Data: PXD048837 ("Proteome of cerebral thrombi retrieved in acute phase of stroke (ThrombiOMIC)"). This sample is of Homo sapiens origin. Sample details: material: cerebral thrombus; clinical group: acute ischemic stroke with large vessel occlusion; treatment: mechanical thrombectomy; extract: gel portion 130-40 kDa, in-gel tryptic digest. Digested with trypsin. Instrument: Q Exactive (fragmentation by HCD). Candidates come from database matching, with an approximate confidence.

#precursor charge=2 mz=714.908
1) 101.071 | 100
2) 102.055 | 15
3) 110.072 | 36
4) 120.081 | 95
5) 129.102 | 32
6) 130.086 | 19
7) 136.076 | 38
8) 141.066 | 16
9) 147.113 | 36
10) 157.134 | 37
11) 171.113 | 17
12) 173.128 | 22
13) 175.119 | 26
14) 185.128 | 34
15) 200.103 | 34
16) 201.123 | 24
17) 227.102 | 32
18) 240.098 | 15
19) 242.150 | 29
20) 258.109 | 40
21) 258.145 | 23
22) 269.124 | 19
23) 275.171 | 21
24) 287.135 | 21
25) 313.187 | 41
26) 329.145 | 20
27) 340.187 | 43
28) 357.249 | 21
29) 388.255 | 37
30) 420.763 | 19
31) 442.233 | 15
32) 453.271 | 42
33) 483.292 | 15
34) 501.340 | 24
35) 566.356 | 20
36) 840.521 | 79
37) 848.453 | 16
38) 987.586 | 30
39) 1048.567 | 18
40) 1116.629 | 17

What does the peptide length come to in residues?
Length: 12 residues.

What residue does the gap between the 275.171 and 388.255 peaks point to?
Between the peaks lies a gap of 113.084, matching leucine or isoleucine (L/I), for which the residue mass is 113.084.

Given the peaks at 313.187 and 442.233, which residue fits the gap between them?
Gap: 129.046 | Match: glutamate (E) | Residue mass: 129.043

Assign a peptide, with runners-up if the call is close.
LAQEFPEIIIQK (confident)

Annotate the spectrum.
101.071 -> immonium Q, 120.081 -> immonium F, 840.521 -> y7, 340.187 -> internal PEI, 453.271 -> internal PEII, 313.187 -> b3, 258.109 -> internal QE, 388.255 -> y3, 157.134 -> a2, 147.113 -> y1, 185.128 -> b2, 200.103 -> internal AQ, 227.102 -> internal PE, 129.102 -> y1-H2O, 987.586 -> y8, 242.150 -> internal IQ, 501.340 -> y4, 258.145 -> y2-NH3, 275.171 -> y2, 566.356 -> internal PEIII, 329.145 -> internal AQE, 130.086 -> y1-NH3, 420.763 -> y7++, 1116.629 -> y9, 442.233 -> b4, 240.098 -> internal QE-H2O, 102.055 -> immonium E

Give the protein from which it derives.
Platelet endothelial cell adhesion molecule (PECAM1, P16284), residues 263 to 274.